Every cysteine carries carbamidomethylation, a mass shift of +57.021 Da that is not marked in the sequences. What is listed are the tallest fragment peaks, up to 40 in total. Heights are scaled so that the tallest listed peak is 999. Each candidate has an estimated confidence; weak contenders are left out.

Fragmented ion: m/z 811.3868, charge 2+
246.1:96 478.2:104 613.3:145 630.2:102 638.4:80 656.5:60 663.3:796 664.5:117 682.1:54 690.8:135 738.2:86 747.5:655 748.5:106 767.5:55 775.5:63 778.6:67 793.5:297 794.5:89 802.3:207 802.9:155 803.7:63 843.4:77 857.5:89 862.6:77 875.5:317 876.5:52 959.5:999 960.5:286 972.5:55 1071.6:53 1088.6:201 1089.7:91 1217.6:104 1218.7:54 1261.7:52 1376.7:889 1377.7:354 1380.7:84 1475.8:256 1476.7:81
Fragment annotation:
246.1 y2+ +VK
663.3 y6+
778.6 y7+ +N(deam)
875.5 y8+ +P
1088.6 y10+ +GR
1217.6 y11+ +E
1380.7 y12+ +Y
690.8 y12++
747.5 b7+
959.5 b9+ +PN(deam)
1261.7 b12+ +GMN
1376.7 b13+ +D
857.5 y8-H2O+
1071.6 y10-NH3+
682.1 y12-H2O++
1475.8 b14+ or y13-H2O+
802.3 precursor-H2O++
664.5 y6+ iso1
748.5 b7+ iso1
876.5 y8+ iso1
960.5 b9+ iso1
1089.7 y10+ iso1
1218.7 y11+ iso1
1377.7 b13+ iso1
ID: GAIYEGRPN(deam)GMNDVK
Conf.: 98%
Mods: deamidation on N9; Monoisotopic mass: 1620.7566 Da; Precursor mass error: +1.5 ppm; Share of listed intensity explained: 79%; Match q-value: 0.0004

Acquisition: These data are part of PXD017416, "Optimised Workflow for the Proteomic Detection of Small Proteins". The sample is from Bacillus subtilis subsp. subtilis str. 168. Experimental condition: strain: 168 trp+; material: cells; extract: trypsin digest; method: LTQ Orbitrap Elite, CID. The protease used was trypsin. Fragmented by CID. Fragments were measured at unit resolution, so match them within 0.5 m/z.